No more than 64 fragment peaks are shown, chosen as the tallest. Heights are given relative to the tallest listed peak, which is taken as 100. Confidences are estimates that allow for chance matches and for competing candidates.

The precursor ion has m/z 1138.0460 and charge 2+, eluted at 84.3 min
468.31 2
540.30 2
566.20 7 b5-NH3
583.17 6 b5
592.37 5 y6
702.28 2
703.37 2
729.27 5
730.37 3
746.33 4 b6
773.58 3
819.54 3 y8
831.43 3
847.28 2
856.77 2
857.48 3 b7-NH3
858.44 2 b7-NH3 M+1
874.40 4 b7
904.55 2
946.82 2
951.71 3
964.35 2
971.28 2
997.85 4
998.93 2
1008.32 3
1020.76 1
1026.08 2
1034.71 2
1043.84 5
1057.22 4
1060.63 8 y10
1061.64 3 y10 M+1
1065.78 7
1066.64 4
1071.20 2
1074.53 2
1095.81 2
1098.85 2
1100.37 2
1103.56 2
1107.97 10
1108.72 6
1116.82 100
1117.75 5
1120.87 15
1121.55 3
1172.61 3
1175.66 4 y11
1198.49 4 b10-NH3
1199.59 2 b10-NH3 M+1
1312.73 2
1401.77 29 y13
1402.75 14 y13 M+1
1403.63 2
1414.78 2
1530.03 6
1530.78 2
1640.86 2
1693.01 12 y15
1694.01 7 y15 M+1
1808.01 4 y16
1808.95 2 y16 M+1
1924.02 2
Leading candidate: (+43.01)-THADDYKPEDLQNISSSIAK
Confidence: 0.85
Runners-up: none of these - 0.15
Theoretical neutral mass: 2274.0764 Da; Bonds covered: 8 of 19; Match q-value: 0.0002; Protein's organism: Bacillus subtilis; Stretches of unproven order: T1-D4, P8-E9, L11-Q12, N13-I14, S15-K20

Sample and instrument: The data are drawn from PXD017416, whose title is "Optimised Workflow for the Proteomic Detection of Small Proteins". Sample species: Bacillus subtilis subsp. subtilis str. 168. Experimental condition: strain: 168 trp+; material: cells; extract: Lys-C digest; method: LTQ Orbitrap Elite, CID. The experiment used CID for fragmentation. MS2 resolution: low (0.5 m/z tolerance).